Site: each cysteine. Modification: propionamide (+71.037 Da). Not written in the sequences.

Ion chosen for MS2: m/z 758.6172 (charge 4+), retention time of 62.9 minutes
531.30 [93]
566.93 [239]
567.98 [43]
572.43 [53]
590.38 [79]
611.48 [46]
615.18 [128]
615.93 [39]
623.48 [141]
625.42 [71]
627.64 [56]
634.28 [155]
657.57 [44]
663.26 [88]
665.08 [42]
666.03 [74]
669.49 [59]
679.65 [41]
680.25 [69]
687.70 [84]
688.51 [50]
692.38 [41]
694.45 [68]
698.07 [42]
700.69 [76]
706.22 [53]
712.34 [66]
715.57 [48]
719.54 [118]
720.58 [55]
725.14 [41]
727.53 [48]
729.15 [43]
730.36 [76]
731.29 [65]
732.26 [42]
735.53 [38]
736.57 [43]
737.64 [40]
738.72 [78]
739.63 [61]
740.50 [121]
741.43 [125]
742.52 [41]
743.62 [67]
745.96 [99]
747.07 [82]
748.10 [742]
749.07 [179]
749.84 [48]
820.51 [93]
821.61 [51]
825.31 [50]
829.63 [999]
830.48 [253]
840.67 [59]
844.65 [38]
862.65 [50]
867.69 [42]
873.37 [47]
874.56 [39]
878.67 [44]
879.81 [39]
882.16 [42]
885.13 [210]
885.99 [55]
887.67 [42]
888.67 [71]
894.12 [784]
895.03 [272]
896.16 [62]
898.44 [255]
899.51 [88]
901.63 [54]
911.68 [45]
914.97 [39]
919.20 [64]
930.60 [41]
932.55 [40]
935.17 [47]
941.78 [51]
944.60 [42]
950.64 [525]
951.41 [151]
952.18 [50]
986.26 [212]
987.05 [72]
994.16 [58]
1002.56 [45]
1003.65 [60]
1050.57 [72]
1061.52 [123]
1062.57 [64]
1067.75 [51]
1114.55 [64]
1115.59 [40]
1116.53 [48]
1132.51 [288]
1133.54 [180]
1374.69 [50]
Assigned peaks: 829.63 is y14 2+, 894.12 is y15 2+, 748.10 is y13 2+, 950.64 is y16 2+, 1132.51 is b11, 898.44 is b9, 566.93 is b11 2+, 986.26 is y17 2+, 885.13 is y15-H2O 2+, 1133.54 is b11 13C, 634.28 is y16 3+, 623.48 is b12 2+, 1061.52 is b10, 719.54 is y12 2+, 531.30 is b10 2+, 820.51 is y14-H2O 2+, 899.51 is b9 13C, 687.70 is b13 2+, 625.42 is b6, 712.34 is b7, 1062.57 is b10 13C, 1374.69 is b13
Sequences that fit:
1. LPAETISADYALEYGTDSLYM(ox)HKDALK, 0.98
PTMs: oxidation on M21; Formula: C135H207N31O46S; Calculated monoisotopic mass: 3030.4532 Da; Intensity explained: 53%; Backbone bonds with an ion: 9 of 26; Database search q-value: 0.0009; Precursor neutral mass: 3030.440 Da; Stretches of unproven order: L1-I6, A8-D9, T16-K27

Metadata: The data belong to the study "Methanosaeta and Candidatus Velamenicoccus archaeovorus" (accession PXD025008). Experimental condition: run type: fraction series; organism: Methanosaeta and Candidatus Velamenicoccus archaeovorus (enrichment culture); material: cells; medium: methanogenic medium with limonene as carbon source; fraction: gel slice 10. The digest was prepared with trypsin. The mass spectrometer used was LTQ Orbitrap Velos, with CID as the fragmentation method. Fragment m/z values are accurate only to about 0.5.